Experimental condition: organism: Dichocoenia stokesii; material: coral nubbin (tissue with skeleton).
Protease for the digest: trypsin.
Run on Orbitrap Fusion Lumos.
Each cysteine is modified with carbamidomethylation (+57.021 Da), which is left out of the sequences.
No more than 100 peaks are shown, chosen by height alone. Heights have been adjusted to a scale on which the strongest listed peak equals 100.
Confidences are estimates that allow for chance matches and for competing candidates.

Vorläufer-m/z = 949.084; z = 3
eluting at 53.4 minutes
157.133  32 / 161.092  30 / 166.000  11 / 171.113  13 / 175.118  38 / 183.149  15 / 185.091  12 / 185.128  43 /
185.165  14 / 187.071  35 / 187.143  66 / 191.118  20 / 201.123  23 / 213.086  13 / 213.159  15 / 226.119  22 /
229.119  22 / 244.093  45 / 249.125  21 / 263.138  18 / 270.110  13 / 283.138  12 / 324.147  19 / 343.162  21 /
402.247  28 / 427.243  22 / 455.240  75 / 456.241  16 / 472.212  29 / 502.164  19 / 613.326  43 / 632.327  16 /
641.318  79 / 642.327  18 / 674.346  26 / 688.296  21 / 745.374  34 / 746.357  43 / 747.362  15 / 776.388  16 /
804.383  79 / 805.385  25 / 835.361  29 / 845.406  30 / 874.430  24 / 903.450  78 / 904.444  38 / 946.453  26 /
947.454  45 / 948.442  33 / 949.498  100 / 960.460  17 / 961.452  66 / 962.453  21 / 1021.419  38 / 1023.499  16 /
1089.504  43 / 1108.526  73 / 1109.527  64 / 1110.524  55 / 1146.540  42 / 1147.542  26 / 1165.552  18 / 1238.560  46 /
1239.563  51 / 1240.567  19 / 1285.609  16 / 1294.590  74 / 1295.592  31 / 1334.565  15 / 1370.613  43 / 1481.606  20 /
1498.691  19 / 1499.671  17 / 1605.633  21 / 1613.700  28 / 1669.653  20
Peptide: AFVHWYVGEGM[Oxidation]EEGEFSEAREDLAA - high
Mods: oxidation on M11; Molecular formula: C126H177N31O43S; Explained intensity: 56%; Cleavages seen: 14 of 24; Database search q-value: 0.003; Observed mass: 2844.230 Da; Specificity: one end was not made by the enzyme; Residues the ladder does not order: A1-H4, M11-E13, G14-E15, R20-L23
Interpreted peaks: 161.092 [y2 +AA], 674.346 [y6], 745.374 [y7 +A], 874.430 [y8 +E], 961.452 [y9 +S], 1108.526 [y10 +F], 1294.590 [y12 +GE], 455.240 [b4], 641.318 [b5 +W], 804.383 [b6 +Y], 903.450 [b7 +V], 960.460 [b8 +G], 1089.504 [b9 +E], 1146.540 [b10 +G], 1334.565 [b23-NH3 2+], 191.118 [a2], 427.243 [a4], 613.326 [a5], 776.388 [a6], 157.133 [int. LA-CO], 185.128 [int. LA], 187.071 [int. GE], 201.123 [int. DL-CO], 229.119 [int. DL], 244.093 [int. GEG], 263.138 [int. YV], 324.147 [int. HW], 343.162 [int. VGEG], 472.212 [int. ARED], 456.241 [b4 13C], 642.327 [b5 13C], 805.385 [b6 13C], 962.453 [y9 13C], 1109.527 [y10 13C], 1110.524 [y10 13C2], 1147.542 [b10 13C], 1295.592 [y12 13C]